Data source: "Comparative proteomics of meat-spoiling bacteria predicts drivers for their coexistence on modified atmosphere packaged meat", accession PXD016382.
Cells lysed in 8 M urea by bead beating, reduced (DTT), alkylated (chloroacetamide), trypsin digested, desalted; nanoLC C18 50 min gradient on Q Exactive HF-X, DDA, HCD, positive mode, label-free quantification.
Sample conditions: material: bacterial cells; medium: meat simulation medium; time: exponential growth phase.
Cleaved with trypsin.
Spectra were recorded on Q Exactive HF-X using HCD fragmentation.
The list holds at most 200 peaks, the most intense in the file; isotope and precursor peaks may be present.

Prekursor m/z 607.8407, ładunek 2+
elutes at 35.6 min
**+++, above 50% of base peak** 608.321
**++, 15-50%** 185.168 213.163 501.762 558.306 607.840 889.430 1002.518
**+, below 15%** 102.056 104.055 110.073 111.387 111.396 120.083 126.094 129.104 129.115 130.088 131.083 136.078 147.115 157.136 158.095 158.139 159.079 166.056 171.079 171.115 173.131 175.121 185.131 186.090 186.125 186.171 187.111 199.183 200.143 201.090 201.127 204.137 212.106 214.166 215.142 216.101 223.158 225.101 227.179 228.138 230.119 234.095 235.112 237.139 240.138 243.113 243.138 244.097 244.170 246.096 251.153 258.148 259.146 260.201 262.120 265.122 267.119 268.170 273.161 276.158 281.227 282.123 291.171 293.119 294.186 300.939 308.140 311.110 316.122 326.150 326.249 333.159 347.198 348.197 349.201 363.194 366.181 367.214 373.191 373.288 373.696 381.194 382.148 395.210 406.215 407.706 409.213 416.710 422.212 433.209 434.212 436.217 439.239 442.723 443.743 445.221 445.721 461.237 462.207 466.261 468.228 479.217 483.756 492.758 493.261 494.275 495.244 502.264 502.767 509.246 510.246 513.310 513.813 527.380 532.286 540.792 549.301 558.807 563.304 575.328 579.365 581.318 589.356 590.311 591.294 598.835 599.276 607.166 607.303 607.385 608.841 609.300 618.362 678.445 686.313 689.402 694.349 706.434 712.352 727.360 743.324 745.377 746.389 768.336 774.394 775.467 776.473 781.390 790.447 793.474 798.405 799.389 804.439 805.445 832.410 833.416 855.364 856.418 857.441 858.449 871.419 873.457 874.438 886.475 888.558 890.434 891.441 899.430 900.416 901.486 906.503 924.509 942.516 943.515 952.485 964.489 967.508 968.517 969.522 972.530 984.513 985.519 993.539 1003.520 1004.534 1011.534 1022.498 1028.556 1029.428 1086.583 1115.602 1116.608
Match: VLLGSHVSMSGK
Conf.: 80%
Alternatives: VLIGSHVSMSGK (15%)
Fragment matches for the first candidate: 185.168 a2+, 213.163 b2+, 501.762 y10++, 1002.518 y10+, 889.430 y9+, 607.840 precursor++, 558.306 y11++, 509.246 y5+, 502.264 y10++ iso1, 129.104 y1-H2O+, 445.221 y9++, 1003.520 y10+ iso1, 147.115 y1+, 890.434 y9+ iso1, 110.073 immonium H, 291.171 y3+, 745.377 y7+, 832.410 y8+, 199.183 int LL-CO, 204.137 y2+, 558.807 y11++ iso1, 130.088 y1-NH3+, 258.148 int LGS, 492.758 y10-H2O++, 240.138 int LGS-H2O, 416.710 y8++, 445.721 y9++ iso1, 373.191 y7++, 984.513 y10-H2O+, 186.171 a2+ iso1, 214.166 b2+ iso1, 591.294 y6-NH3+, 227.179 int LL, 590.311 y6-H2O+, 1115.602 y11+, 422.212 y4+, 871.419 y9-H2O+, 381.194 int GSHV, 706.434 b7+, 186.125 y2-H2O+, 598.835 precursor-H2O++, 493.261 y10-H2O++ iso1, 395.210 int LGSH, 104.055 immonium M, 510.246 y5+ iso1, 833.416 y8+ iso1, 282.123 int GSH, 326.249 b3+, 549.301 y11-H2O++, 436.217 y9-H2O++, 793.474 b8+, 502.767 y10++ iso2, 171.115 int LG, 373.696 y7++ iso1, 589.356 b6-H2O+, 407.706 y8-H2O++, 985.519 y10-H2O+ iso1, 727.360 y7-H2O+, 906.503 b9-H2O+, 225.101 int SH, 273.161 y3-H2O+, 1116.608 y11+ iso1, 187.111 y2-NH3+, 237.139 int HV, 891.441 y9+ iso2, 924.509 b9+, 993.539 b10-H2O+
Apparently also in the isolation window: TSHITIVVSEK [z=2] - 276.158 y2+, 326.150 b3+, 363.194 y3+, 439.239 b4+, 775.467 y7+, 888.558 y8+